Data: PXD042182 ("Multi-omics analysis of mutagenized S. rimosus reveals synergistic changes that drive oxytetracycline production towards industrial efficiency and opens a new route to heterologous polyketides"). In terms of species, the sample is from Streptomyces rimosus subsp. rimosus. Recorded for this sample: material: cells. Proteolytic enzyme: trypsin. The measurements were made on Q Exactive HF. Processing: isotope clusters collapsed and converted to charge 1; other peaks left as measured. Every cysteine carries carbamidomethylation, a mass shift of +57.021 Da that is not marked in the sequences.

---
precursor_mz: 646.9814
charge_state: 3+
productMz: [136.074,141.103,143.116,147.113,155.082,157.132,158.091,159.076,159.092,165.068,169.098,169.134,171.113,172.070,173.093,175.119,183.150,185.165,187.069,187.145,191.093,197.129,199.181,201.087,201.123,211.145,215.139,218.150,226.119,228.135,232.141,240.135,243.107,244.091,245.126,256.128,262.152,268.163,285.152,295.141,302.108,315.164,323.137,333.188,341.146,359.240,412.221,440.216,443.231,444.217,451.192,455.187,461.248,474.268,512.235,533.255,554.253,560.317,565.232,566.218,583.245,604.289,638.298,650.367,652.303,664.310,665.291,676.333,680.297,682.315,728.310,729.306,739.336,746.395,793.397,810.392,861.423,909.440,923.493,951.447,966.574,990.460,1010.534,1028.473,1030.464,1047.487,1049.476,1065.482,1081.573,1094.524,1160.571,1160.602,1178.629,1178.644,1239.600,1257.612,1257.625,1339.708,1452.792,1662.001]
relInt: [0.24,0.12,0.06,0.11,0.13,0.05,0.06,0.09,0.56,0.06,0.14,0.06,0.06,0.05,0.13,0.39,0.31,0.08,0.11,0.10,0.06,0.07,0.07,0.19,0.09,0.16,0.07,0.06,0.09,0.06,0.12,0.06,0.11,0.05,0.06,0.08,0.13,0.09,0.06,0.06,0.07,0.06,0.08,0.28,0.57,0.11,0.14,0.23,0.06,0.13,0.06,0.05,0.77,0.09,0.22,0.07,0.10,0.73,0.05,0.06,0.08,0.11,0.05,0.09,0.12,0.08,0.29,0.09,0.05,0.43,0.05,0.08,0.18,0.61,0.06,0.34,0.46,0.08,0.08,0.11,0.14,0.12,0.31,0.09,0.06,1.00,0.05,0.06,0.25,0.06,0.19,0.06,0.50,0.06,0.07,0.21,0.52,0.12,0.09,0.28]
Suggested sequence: GANPGADVPIGEDWVQASR
Confidence: 99%
Competing matches: none
PTMs: none
Formula: C83H127N25O29
Monoisotopic mass: 1937.9232 Da
Precursor mass error: -0.4 ppm
Matched intensity: 59%
Cleavages seen: 13 of 18
Taxon: Streptomyces rimosus
Precursor neutral mass: 1937.922 Da
Fragment matches:
- 175.119: y1
- 262.152: y2
- 333.188: y3
- 461.248: y4
- 560.317: y5
- 746.395: y6
- 861.423: y7
- 990.460: y8
- 1047.487: y9
- 1160.571: y10
- 1257.625: y11
- 243.107: b3
- 583.245: b7
- 682.315: b8
- 158.091: y1-NH3
- 245.126: y2-NH3
- 443.231: y4-H2O
- 444.217: y4-NH3
- 1030.464: y9-NH3
- 323.137: b4-NH3
- 451.192: b6-NH3
- 565.232: b7-H2O
- 566.218: b7-NH3
- 664.310: b8-H2O
- 665.291: b8-NH3
- 143.116: int. IG-CO
- 155.082: int. PG
- 159.076: int. AS
- 169.134: int. VP-CO
- 171.113: int. IG
- 183.150: int. PI-CO
- 187.069: int. AD
- 197.129: int. VP
- 211.145: int. PI
- 226.119: int. PGA
- 228.135: int. VQ
- 341.146: int. PGAD
- 440.216: int. PGADV
- 512.235: int. PIGED
- 159.092: imm. W